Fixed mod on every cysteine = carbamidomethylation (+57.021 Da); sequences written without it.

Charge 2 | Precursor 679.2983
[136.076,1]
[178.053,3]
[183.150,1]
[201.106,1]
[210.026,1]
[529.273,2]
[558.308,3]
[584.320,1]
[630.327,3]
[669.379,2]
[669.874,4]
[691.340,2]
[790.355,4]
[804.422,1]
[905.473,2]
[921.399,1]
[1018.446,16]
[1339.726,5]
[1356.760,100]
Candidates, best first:
- [Gln->pyro-Glu]-QEVPMCTGPEAR, 0.90
Modified residues: cyclisation to pyroglutamate on the N-terminus
Mass error: +1.3 ppm
Intensity explained: 16%
Source protein: Constitutive coactivator of peroxisome proliferator-activated receptor gamma (FAM120B, Q96EK7)
Organism: Homo sapiens
Measured neutral mass: 1356.582 Da
Order not shown by the fragments: Q1-V3, G8-R12
Assignments:
529.273,y5
630.327,y6
790.355,y7
921.399,y8
1018.446,y9

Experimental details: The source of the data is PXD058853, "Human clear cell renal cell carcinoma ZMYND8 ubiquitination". organism=Homo sapiens. The peptides come from proteins digested with trypsin. Spectra from LTQ Orbitrap Elite. Where isotope peaks gave a fragment's charge, it was converted to its singly charged m/z.